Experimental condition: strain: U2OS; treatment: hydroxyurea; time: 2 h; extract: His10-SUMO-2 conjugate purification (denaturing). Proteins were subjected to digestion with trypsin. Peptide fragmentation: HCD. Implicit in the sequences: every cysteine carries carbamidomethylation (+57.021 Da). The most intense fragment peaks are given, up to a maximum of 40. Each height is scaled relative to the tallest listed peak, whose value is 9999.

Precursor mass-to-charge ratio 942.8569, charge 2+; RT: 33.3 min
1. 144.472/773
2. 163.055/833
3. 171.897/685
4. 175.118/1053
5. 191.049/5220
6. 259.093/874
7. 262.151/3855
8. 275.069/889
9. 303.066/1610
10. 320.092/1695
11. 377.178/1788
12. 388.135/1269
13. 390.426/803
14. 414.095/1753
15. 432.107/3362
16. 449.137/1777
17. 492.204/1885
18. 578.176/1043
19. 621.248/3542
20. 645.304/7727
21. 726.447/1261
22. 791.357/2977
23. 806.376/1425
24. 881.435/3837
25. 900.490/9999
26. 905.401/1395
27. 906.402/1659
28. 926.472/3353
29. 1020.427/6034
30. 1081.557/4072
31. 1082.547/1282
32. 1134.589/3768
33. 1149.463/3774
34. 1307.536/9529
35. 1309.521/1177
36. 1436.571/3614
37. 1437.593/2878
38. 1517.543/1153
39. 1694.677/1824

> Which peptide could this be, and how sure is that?
[Carbamyl]-M[Oxidation]EEEGTEDNGLEDDSR 0.99

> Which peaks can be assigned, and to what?
ion	m/z
a(1)	163.055
y(1)	175.118
b(1)	191.049
int. EE	259.093
y(2)	262.151
b(2)	320.092
y(3)	377.178
int. EEE	388.135
b(3)	449.137
y(4)	492.204
b(4)	578.176
y(5)	621.248
y(7)	791.357
y(8)	905.401
y(9)	1020.427
y(10)	1149.463
y(12)	1307.536
y(13)	1436.571
y(15)	1694.677

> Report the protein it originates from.
Scaffold attachment factor B2 (SAFB2, Q14151), residues 95 to 110.

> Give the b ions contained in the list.
b1, b2, b3 and b4.

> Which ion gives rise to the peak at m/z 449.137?
That's b(3) at m/z 449.137, in other words the first 3 residues (MEE), charge 1+.